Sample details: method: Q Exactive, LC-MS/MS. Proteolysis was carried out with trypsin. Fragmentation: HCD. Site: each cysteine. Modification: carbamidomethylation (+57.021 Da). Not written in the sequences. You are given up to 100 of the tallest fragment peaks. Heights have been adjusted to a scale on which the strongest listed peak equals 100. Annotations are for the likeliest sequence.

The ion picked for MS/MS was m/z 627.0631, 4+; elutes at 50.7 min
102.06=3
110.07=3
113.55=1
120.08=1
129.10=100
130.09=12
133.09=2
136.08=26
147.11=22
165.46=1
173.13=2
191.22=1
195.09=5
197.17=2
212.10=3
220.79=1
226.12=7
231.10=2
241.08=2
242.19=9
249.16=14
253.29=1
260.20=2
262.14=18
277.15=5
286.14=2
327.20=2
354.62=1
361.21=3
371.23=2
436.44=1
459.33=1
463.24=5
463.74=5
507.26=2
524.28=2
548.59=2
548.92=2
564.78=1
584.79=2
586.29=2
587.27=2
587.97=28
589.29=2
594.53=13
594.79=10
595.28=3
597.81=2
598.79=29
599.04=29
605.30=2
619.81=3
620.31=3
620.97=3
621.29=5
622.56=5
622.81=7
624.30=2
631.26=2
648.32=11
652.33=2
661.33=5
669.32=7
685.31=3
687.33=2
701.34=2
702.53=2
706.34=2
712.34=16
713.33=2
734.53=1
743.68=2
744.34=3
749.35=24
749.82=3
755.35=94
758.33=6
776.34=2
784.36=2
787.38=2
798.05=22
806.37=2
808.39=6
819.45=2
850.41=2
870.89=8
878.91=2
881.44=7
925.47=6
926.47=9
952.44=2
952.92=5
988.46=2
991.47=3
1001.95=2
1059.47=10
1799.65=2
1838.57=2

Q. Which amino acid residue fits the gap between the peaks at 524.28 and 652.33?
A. Spacing 128.05 -> glutamine (Q), residue mass 128.06.

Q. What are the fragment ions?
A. 147.11 -> y1+ +K | 262.14 -> y2+ +D | 361.21 -> y3+ +V | 524.28 -> y4+ +Y | 652.33 -> y5+ +Q | 881.44 -> y16++ | 587.97 -> y16+++ | 669.32 -> y18+++ +EN[Deamidated] | 712.34 -> y19+++ +E | 755.35 -> y20+++ +E | 798.05 -> y21+++ +K | 598.79 -> y21++++ | 242.19 -> b2+ +LK | 371.23 -> b3+ +E | 744.34 -> b6+ +EEN[Deamidated] | 586.29 -> b16+++ | 129.10 -> y1-H2O+ | 130.09 -> y1-NH3+ | 622.56 -> prec-H2O++++ | 622.81 -> prec-NH3++++ | 226.12 -> int(PQ) | 102.06 -> immonium E | 136.08 -> immonium Y | 599.04 -> y21++++ iso1

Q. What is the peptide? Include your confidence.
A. LKEEEN[Deamidated]TVGRRGEGAEPQYVDK
Confidence: 99%